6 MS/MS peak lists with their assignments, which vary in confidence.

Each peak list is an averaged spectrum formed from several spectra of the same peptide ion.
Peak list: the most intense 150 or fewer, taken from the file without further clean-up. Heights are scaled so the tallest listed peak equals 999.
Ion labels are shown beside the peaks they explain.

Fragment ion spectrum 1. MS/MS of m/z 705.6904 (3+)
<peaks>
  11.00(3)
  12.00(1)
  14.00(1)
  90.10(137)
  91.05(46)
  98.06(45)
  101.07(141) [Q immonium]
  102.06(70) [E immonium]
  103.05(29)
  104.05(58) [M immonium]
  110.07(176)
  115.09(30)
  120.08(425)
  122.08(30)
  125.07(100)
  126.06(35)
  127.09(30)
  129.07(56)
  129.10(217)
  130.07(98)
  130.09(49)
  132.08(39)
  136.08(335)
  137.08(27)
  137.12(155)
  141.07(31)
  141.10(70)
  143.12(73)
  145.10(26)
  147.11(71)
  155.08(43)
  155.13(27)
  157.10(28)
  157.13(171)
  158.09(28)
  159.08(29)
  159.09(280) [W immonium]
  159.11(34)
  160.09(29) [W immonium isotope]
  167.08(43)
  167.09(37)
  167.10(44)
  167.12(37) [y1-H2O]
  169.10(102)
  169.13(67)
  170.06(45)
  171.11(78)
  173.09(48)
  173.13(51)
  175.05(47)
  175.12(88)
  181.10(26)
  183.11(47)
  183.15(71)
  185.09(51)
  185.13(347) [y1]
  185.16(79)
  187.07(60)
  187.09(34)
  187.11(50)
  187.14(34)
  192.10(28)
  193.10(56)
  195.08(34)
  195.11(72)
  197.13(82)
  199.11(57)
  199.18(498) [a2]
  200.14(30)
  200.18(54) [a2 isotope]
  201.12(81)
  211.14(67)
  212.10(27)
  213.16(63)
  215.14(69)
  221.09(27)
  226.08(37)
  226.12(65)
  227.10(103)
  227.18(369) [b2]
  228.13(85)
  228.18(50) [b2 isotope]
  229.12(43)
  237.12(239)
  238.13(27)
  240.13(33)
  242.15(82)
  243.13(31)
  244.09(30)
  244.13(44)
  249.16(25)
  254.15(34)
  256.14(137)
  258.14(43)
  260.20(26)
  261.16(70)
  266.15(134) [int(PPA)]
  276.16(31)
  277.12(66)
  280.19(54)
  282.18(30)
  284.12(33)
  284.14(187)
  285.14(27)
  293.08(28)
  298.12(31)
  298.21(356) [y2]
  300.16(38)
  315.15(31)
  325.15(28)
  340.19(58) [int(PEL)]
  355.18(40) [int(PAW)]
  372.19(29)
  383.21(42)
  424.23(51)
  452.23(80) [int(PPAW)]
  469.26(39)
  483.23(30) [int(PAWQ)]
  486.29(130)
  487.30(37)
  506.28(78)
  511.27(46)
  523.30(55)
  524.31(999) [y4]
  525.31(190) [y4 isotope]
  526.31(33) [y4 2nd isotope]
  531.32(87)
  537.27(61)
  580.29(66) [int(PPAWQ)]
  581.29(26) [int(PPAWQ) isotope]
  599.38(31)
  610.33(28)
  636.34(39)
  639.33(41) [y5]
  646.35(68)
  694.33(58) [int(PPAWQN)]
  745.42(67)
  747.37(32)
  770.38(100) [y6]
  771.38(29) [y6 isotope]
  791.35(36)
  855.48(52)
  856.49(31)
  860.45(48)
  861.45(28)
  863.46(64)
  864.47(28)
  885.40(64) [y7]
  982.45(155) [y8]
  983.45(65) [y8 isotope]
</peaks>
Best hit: LLVPPAWQNNPDMDPELR(+10) (0.90)
Calculated mass: 2114.0494 Da; Bonds covered: 8 of 17; Order not fixed by the main ion series: V3-N10, P15-E16

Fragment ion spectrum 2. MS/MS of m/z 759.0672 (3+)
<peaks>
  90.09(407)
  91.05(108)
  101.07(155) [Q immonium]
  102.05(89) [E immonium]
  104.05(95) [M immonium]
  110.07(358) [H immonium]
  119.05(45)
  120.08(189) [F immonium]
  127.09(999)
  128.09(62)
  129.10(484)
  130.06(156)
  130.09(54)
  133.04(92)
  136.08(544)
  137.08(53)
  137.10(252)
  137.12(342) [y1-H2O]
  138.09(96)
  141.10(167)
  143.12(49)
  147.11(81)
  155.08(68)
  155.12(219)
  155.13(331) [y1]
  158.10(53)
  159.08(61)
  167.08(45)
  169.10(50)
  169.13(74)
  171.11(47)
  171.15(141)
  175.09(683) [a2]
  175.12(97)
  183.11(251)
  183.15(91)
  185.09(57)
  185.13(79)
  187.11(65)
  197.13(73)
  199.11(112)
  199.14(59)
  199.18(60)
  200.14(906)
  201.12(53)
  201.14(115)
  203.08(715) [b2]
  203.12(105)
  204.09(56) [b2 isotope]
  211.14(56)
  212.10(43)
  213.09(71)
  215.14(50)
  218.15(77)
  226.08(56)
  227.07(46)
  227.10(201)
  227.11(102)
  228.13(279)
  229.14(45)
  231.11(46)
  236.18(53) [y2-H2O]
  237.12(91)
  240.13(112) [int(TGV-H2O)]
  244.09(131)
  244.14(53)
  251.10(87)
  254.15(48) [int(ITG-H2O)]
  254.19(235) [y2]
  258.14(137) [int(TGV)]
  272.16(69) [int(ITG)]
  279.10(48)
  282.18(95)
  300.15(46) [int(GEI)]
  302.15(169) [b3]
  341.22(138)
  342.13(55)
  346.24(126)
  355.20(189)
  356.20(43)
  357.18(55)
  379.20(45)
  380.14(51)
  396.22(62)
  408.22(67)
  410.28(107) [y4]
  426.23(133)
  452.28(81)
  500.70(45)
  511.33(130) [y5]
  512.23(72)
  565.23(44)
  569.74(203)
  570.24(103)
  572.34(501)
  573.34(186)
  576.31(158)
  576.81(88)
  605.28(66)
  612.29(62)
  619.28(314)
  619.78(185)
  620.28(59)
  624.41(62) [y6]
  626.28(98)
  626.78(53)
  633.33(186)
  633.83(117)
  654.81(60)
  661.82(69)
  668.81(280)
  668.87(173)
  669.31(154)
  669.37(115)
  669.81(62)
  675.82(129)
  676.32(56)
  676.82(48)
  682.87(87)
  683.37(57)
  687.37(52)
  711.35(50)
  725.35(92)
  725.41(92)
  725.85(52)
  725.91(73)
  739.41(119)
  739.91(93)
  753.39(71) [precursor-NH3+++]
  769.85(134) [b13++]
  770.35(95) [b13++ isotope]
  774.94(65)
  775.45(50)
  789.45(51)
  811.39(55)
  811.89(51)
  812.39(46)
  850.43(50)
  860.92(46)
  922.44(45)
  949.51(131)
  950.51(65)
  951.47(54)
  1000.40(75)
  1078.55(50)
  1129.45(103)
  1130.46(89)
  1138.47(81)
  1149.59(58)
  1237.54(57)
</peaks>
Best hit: AMVVDQFR(+10)EHEGEIITGVVK(+8) (0.90)
Calculated mass: 2274.1797 Da; Bonds covered: 8 of 19; Order not fixed by the main ion series: A1-M2, V4-E13, G17-V18

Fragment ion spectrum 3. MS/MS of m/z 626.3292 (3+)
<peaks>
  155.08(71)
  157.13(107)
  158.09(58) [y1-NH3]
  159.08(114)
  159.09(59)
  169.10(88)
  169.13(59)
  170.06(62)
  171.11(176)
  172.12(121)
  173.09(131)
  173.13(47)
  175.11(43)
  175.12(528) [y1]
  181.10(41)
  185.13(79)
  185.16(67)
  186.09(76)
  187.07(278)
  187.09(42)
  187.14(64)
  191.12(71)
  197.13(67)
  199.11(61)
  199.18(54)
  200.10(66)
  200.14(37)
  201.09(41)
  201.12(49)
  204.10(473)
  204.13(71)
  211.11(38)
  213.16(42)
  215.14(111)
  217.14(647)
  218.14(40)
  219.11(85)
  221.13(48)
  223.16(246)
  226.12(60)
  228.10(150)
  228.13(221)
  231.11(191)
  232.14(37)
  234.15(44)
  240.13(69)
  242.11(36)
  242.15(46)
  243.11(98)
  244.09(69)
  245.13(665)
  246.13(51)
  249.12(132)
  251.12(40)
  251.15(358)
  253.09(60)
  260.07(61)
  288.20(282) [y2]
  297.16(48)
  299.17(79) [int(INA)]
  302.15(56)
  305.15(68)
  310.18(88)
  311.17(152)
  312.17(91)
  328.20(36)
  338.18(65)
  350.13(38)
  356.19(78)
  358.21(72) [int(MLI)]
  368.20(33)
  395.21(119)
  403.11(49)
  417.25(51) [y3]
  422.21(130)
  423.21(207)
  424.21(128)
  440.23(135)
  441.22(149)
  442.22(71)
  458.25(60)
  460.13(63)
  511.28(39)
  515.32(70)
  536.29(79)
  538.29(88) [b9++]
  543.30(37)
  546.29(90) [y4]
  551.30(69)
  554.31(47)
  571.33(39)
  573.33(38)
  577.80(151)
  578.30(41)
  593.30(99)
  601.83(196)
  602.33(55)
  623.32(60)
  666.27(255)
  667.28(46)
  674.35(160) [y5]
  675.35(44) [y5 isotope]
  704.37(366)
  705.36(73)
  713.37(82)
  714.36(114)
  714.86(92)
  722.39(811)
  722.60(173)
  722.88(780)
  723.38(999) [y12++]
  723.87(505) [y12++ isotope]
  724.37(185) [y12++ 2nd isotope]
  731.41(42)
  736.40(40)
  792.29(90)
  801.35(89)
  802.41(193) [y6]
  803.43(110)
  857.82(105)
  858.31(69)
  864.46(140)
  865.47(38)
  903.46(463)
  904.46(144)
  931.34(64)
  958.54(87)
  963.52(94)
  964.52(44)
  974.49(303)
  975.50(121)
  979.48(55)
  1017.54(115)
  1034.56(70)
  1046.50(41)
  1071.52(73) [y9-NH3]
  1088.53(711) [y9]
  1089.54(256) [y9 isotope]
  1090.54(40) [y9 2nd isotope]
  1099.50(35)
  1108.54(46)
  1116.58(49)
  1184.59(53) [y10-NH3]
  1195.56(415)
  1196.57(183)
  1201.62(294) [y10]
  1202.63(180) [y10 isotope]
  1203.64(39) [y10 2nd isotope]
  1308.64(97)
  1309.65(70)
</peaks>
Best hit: M(ox)KRMLINATQQEELR (0.75); alternatively MKRM(ox)LINATQQEELR (0.25)
The fragments leave the site open.

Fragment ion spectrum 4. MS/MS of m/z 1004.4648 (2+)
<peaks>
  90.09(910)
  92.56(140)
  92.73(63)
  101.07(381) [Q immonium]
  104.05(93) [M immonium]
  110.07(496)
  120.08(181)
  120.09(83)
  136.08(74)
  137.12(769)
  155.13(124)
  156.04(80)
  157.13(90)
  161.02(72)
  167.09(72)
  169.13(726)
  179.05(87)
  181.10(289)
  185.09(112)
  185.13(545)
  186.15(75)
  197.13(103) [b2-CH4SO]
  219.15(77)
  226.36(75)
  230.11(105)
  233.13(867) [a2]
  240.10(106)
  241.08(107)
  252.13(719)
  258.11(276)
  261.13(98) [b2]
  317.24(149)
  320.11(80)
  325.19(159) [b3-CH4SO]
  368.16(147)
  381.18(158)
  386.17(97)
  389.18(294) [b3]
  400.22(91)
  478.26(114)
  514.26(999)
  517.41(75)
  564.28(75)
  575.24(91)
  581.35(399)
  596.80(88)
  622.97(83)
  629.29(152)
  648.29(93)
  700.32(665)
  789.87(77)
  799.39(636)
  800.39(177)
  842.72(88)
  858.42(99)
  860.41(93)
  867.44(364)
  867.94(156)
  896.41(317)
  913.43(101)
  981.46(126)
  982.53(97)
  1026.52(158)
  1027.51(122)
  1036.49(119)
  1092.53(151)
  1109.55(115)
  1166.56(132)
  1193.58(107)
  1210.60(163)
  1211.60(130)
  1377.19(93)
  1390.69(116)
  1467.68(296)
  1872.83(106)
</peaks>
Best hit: M(ox)IQEQTM(cam)LNVADNSGAR(cam) (0.55)

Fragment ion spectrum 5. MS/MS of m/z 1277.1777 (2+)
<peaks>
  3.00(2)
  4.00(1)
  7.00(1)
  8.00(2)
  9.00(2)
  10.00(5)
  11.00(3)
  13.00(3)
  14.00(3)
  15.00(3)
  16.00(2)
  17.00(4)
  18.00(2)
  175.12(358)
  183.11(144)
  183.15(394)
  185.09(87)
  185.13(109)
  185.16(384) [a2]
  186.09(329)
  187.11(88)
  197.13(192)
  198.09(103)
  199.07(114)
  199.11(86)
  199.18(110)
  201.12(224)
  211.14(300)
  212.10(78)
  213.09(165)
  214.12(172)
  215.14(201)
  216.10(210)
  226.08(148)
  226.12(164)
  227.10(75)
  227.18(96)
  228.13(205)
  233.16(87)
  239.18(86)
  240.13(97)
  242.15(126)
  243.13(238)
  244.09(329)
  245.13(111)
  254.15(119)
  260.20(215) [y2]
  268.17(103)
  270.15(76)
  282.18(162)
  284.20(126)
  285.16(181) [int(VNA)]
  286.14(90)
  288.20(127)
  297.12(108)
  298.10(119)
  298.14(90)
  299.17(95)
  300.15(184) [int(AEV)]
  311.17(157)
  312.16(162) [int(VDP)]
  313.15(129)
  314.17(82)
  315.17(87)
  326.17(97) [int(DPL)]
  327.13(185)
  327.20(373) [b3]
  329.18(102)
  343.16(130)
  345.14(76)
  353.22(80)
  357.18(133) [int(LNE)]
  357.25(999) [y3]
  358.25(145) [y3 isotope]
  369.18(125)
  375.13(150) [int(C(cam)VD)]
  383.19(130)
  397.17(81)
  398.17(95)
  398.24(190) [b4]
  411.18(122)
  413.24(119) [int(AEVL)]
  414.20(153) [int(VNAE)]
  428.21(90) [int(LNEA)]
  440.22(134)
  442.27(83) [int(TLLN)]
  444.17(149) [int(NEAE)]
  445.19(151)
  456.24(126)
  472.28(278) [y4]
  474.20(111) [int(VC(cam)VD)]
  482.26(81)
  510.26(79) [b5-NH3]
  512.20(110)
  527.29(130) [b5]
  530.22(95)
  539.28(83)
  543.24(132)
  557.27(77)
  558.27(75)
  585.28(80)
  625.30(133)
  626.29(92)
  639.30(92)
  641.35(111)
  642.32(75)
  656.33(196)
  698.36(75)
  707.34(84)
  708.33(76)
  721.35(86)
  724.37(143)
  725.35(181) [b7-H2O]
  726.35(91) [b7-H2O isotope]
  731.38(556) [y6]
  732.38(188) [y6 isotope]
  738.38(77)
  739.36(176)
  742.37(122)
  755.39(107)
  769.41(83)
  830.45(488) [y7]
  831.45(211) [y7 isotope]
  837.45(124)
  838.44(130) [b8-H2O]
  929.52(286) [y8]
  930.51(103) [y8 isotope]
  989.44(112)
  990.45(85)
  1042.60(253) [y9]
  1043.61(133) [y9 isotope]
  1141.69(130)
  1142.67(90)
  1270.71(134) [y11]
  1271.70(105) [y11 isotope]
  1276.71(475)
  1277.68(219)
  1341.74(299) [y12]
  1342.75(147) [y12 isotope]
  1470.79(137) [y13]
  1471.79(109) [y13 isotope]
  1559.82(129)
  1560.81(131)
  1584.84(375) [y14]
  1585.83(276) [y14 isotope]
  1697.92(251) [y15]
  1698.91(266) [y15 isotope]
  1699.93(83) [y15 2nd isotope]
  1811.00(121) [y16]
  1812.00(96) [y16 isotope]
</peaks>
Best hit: IVNAEN(deam)TLLNEAEVLVVC(cam)VDPLK (0.90); alternatively IVNAENTLLN(deam)EAEVLVVC(cam)VDPLK (0.05)
The fragments leave the site open.
Calculated mass: 2552.3408 Da; Bonds covered: 16 of 22; Order not fixed by the main ion series: I1-N3, N6-T7, E13-V14, C18-V19, L22-K23

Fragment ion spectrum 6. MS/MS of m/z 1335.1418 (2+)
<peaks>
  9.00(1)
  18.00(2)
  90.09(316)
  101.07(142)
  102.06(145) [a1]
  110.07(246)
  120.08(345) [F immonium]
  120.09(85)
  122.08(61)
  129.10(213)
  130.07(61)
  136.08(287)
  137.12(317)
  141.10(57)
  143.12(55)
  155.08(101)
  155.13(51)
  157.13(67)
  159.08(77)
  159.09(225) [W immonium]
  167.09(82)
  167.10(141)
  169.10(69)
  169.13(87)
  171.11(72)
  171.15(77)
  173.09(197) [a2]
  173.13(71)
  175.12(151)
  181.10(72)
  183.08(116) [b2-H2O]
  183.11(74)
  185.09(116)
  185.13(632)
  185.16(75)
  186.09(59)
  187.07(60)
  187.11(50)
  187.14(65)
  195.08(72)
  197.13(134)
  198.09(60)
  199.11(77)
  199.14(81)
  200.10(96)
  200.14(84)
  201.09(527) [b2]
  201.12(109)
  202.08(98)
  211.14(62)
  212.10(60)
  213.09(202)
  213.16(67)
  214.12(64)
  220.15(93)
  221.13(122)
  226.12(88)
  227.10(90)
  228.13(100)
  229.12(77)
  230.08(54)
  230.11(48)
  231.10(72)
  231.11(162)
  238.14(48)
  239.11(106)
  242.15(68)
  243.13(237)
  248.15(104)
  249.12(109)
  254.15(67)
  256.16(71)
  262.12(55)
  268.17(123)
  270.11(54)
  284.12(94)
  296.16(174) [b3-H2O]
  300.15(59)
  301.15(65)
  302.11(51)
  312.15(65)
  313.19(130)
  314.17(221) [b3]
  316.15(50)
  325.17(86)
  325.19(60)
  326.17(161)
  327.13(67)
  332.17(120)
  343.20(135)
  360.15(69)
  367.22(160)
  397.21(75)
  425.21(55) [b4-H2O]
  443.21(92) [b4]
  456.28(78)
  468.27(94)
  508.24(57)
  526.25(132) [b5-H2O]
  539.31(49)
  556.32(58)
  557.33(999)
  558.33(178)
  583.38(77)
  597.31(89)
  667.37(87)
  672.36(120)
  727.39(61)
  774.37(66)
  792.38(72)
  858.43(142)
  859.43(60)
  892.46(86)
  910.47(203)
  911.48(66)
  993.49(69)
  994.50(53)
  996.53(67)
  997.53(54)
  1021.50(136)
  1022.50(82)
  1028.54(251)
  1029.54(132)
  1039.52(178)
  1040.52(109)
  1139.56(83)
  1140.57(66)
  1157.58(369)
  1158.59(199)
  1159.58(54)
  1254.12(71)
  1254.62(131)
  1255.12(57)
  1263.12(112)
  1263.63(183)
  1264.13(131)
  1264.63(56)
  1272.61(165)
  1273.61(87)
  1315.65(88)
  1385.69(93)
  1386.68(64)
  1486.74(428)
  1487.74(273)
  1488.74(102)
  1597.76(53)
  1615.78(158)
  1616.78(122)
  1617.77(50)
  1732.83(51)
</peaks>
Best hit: EALETFM(cam)KETIDEGLWDTLSAR(cam) (0.35); alternatively EALETFMK(cam)ETIDEGLWDTLSAR(cam) (0.10)
The fragments leave the site open.

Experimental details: The sample derives from Escherichia coli. These are HCD spectra.